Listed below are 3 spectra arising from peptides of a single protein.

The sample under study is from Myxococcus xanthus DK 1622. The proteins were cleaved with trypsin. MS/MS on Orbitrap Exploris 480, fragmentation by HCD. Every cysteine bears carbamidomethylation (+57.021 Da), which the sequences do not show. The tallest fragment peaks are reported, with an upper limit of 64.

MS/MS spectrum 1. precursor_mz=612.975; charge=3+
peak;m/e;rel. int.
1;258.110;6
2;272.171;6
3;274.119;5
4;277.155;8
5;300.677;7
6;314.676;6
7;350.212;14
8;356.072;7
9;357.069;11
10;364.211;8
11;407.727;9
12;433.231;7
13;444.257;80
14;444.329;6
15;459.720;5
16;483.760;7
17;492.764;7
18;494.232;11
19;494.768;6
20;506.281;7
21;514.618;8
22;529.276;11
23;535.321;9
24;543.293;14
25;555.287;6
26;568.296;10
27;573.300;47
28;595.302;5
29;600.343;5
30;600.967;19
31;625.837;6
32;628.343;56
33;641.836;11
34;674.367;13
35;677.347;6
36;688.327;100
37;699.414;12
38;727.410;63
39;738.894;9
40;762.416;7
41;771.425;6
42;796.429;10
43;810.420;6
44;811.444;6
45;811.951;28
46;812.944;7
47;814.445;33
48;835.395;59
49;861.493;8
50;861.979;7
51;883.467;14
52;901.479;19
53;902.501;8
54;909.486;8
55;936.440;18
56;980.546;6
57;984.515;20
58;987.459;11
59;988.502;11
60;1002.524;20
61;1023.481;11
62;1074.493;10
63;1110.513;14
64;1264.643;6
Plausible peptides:
#1 SVRGEVVSSTFDEPATR (near certain)
Interpreted peaks:
b6++: 314.68
b7++: 364.21
b8++: 407.73
y4: 444.26
y8-H2O++: 459.72
b10-H2O++: 492.76
b5: 529.28
y5-H2O: 555.29
y5: 573.30
b6: 628.34
y6: 688.33
a7: 699.41
b7: 727.41
b8-H2O: 796.43
b8: 814.45
y7: 835.40
b9-H2O: 883.47
b9: 901.48
y8: 936.44
b10-H2O: 984.52
b10: 1002.52
y9: 1023.48
y10: 1110.51

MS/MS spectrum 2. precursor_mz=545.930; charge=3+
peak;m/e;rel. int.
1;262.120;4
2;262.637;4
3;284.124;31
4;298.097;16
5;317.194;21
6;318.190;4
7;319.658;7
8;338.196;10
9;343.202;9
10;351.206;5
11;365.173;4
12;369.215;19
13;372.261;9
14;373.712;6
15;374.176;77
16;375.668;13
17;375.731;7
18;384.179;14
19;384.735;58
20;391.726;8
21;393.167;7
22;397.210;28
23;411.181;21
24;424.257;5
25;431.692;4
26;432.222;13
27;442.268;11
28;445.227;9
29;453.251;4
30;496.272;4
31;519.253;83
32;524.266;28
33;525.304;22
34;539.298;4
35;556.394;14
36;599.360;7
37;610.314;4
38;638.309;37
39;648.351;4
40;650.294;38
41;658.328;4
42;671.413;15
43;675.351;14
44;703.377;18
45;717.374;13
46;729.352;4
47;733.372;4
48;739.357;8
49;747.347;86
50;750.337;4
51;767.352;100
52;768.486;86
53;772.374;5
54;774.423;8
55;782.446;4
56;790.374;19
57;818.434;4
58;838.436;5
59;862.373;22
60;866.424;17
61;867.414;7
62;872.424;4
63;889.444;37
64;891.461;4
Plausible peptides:
#1 VDKVNFADPMSDAAR (near certain)
Interpreted peaks:
int. ADP: 284.12
y3: 317.19
b3: 343.20
y7-H2O++: 365.17
y7++: 374.18
b4-H2O: 424.26
y8++: 431.69
y4: 432.22
b4: 442.27
b8++: 445.23
y5: 519.25
y6: 650.29
b6: 703.38
y7: 747.35
b7: 774.42
y8: 862.37
b8-NH3: 872.42
b8: 889.44

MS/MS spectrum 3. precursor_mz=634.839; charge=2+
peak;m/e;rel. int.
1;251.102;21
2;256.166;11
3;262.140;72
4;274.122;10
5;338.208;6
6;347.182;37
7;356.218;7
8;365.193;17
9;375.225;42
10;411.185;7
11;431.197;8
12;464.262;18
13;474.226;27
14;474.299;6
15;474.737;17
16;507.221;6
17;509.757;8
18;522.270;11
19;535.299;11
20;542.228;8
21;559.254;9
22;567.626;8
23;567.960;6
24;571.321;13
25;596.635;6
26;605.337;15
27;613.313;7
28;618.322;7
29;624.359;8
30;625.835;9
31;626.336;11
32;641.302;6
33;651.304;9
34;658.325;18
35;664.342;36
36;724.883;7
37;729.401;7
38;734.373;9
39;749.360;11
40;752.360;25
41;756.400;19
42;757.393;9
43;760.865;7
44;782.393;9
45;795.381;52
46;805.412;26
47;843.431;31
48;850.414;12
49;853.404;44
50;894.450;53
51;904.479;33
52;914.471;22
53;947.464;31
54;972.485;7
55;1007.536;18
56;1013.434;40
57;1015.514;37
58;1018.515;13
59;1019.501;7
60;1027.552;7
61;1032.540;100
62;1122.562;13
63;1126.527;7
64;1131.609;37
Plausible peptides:
#1 HVQVAEMVIDK (near certain)
Interpreted peaks:
y2: 262.14
b3-H2O: 347.18
b3: 365.19
y3: 375.23
int. VAEM: 431.20
b4: 464.26
b5: 535.30
y5: 605.34
prec-H2O++: 625.84
prec-H2O++ isotope: 626.34
b6: 664.34
y6: 734.37
b7: 795.38
y7: 805.41
b8: 894.45
y8: 904.48
b9: 1007.54
y9-NH3: 1015.51
y9: 1032.54
b10: 1122.56
y10: 1131.61
Another precursor seems to contribute: AALCTTEFEAR [z=2] - b3 256.17, y4 522.27, y6 752.36, y7 853.40, y8 1013.43, y9 1126.53

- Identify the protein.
  Transcription termination factor Rho (rho, Q1D0P8).

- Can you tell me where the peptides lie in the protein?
  VDKVNFADPMSDAAR (119-133), SVRGEVVSSTFDEPATR (224-240), HVQVAEMVIDK (241-251).

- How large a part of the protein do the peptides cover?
  43 of 420 residues; coverage 10%.